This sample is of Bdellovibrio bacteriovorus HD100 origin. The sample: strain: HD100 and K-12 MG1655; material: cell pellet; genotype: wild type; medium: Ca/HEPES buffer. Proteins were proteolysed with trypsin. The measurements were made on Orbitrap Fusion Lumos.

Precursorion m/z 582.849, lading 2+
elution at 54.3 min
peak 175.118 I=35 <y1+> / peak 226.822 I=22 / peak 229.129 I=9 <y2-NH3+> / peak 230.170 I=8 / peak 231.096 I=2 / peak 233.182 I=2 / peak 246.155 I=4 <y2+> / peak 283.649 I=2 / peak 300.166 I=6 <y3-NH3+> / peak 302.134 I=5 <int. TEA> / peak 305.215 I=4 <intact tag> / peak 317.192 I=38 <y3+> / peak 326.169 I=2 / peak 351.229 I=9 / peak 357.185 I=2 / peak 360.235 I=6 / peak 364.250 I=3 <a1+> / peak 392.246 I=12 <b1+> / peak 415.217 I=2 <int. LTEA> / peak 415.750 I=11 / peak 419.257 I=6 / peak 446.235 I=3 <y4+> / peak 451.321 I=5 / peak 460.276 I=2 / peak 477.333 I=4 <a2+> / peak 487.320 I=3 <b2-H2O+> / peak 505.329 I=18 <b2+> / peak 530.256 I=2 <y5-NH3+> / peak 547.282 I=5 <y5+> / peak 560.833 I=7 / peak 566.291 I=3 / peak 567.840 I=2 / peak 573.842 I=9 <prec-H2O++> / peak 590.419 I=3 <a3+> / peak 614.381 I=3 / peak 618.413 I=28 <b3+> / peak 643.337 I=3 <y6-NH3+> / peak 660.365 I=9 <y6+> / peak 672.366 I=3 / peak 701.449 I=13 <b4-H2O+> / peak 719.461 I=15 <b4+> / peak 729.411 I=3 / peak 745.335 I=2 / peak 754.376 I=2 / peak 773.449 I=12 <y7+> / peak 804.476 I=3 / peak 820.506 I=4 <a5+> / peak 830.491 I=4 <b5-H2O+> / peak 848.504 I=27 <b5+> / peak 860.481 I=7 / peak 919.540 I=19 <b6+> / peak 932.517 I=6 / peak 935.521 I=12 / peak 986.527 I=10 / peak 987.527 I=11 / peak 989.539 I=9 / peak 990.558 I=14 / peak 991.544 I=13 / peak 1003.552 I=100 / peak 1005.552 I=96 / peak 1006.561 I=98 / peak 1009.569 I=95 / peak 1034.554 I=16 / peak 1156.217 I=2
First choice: (+304.21)-SLLTEAAR
Confidence: confident
Molecular formula: C44[13C]7H90N12[15N]2O16
Theoretical neutral mass: 1163.6835 Da
Explained intensity: 33%
Cleavages seen: 7 of 7
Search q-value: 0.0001
From protein: Enhancing lycopene biosynthesis protein 2 (elb, Q6MQ93)
Protein's organism: Bdellovibrio bacteriovorus
Stretches of unproven order: none